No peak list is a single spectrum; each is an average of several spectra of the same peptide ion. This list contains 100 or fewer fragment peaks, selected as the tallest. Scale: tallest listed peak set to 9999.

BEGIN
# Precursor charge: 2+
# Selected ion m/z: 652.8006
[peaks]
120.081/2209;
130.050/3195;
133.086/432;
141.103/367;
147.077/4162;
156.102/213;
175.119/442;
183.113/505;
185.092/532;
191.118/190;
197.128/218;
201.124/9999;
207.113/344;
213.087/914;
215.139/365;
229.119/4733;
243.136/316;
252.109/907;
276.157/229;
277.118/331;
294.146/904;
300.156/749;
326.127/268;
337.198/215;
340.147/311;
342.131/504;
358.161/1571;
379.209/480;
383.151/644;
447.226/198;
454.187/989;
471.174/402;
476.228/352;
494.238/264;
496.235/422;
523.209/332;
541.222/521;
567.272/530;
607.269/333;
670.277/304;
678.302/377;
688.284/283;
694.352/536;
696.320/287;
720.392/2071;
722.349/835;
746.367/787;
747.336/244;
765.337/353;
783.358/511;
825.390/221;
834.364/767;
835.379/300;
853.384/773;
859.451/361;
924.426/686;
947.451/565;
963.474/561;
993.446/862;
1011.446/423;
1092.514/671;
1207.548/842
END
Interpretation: PDEENPMLGFR
Est. probability: 99%
Alternatives: -
Modified residues: none
Species: Escherichia coli
Order taken from the database: P6-L8, G9-F10
Ions assigned: Imm-F at 120.081, y6 at 720.392, b2 at 213.087, y10 at 1207.548, y9 at 1092.514, y8 at 963.474, a2 at 185.092, b3 at 342.131, y3 at 379.209, y1 at 175.119, b4 at 471.174

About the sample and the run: The sample under study is from Escherichia coli. Dissociation method: HCD.